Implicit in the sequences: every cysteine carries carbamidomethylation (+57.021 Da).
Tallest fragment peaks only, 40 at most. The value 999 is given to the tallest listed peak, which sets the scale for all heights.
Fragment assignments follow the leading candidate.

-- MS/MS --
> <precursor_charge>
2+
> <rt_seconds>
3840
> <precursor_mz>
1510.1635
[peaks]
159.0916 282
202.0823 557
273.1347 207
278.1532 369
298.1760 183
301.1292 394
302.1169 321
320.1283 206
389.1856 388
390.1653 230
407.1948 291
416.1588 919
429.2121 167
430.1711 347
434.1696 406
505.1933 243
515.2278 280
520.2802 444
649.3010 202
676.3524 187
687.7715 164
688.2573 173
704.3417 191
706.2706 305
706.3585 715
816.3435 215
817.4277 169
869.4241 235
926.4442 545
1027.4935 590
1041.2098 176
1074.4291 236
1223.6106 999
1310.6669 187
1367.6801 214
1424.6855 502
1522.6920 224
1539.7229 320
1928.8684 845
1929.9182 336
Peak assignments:
159.0916  immonium W
202.0823  b2
273.1347  int(NW-CO)
278.1532  y2
298.1760  int(PVT)
301.1292  int(NW)
302.1169  int(SMT-H2O)
320.1283  int(SMT)
389.1856  y3-H2O
390.1653  y3-NH3
407.1948  y3
416.1588  b4-H2O
429.2121  int(WLE)
430.1711  int(NWE)
434.1696  b4
505.1933  int(PEYD)
515.2278  b5-H2O
520.2802  y4
704.3417  y13-NH3²⁺
706.3585  y5
816.3435  b7-NH3
869.4241  y6
926.4442  y7
1027.4935  y8
1074.4291  b9-NH3
1223.6106  y10
1367.6801  y12
1424.6855  y13
1522.6920  y14-NH3
1539.7229  y14
1928.8684  y17
Best hit: NSMTVNWEEPEYDGGSPVTGYWLEMK
Reliability: high
Competing matches: none in contention
Monoisotopic mass: 3018.3052 Da; Precursor error: +2.4 ppm; Intensity explained: 86%; Cleavages seen: 14 of 25; Protein: Titin (TTN, Q8WZ42); Organism: Homo sapiens; Order taken from the database: N1-S2, M3-T4, V5-E9, P10-Y12, G15-S16, P17-V18, M25-K26

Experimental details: Organism of origin: Homo sapiens. Recorded for this sample: clinical group: histologically normal; time: fetal; material: heart; extract: basic reversed-phase peptide fractionation; method: basic reversed-phase fractionation, LTQ Orbitrap Elite; fraction: 04. Proteins were subjected to digestion with trypsin. Frag. method: HCD.